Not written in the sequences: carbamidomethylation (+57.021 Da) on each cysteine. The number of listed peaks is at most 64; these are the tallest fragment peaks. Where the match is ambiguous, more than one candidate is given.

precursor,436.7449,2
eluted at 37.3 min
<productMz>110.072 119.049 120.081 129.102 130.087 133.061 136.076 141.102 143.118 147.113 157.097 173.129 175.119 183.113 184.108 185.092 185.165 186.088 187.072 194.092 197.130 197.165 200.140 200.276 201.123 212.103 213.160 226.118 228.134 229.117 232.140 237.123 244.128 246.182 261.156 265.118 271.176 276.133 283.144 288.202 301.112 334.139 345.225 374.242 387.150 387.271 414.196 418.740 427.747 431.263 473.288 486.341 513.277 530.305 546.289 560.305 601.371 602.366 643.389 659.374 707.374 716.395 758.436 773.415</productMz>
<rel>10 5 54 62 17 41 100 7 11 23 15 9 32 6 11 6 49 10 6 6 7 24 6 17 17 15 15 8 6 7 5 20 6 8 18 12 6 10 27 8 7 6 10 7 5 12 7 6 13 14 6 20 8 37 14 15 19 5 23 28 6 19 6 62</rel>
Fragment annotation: y1 175.119, y2 288.202, y3 387.271, y4 486.341, y5 601.371, y6 716.395, y7 773.415, b2 157.097, b4 387.150, y2-17 271.176, a2 129.102, a3 244.128
Top candidate: VGDDVVLR (prob. 99%)
Modified residues: none
Error: -1.2 ppm
Backbone bonds with an ion: 7 of 7
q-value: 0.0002

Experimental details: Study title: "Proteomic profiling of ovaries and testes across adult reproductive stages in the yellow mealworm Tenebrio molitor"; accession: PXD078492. Species of origin: Tenebrio molitor. Experimental condition: material: ovary; time: 1 days post-eclosion. Proteins were subjected to digestion with trypsin. Run on Q Exactive HF, fragmented with HCD.